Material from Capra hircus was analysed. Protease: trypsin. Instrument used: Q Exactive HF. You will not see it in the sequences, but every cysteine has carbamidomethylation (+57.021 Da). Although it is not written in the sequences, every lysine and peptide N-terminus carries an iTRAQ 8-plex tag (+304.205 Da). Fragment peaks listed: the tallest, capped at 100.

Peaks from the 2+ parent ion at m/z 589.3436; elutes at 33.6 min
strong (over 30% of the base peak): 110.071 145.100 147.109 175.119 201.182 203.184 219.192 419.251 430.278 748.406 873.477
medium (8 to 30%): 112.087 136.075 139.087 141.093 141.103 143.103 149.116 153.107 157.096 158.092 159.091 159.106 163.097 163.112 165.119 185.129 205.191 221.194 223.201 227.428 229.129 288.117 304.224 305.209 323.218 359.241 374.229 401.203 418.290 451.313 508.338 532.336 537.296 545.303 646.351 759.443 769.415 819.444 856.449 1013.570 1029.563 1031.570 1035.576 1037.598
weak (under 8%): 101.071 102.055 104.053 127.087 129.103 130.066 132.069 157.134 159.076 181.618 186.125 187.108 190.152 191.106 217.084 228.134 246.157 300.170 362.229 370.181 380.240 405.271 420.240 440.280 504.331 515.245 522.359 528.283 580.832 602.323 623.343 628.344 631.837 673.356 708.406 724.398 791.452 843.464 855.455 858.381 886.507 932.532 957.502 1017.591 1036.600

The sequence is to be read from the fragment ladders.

The precursor, m/z 589.3436 with charge state 2+, has neutral mass 1176.673 Da.

y ladder as read from the C-terminus, with water plus a proton (19.018) as the base:
y1 175.119: +156.101 = R
y2 246.157: +71.038 = A
y3 359.241: +113.084 = L/I
y4 430.278: +71.037 = A
y5 545.303: +115.025 = D
y6 646.351: +101.048 = T
y7 759.443: +113.092 = L/I
Delta mass, final y ion to intact peptide (MH+): 418.24 = N with the terminal +304.21

b-ion series, N-terminus onward, starting at 1.007 (a proton):
b1 419.251: +418.244 = N with the terminal +304.21
b2 532.336: +113.085 = L/I
b4 748.406: +216.070 = a gap that may be D + T, or E + S (this step gives no order)
b5 819.444: +71.038 = A
b6 932.532: +113.088 = L/I
Interval from the last b ion to the full peptide (MH+ less H2O): 227.14 = a gap that may be A + R, or L/I + N, or Q + V (this step gives no order)

Matched to NLTDAIAR, 1176.677 Da calc. Telling L from I takes more than these masses.

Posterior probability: 99%
Fragment matches:
y1 175.119
y4 430.278
b4 748.406
b1 419.251
b5 819.444
y7 759.443
y2-NH3 229.129
y6 646.351
y1-NH3 158.092
imm. R-NH3 112.087
b2 532.336
y5 545.303
internal-LTDA 401.203
internal-TDA 288.117
y3 359.241
precursor-NH3 2+ 580.832
b6 932.532
a5 791.452
y2 246.157
y5-NH3 528.283
y6-H2O 628.344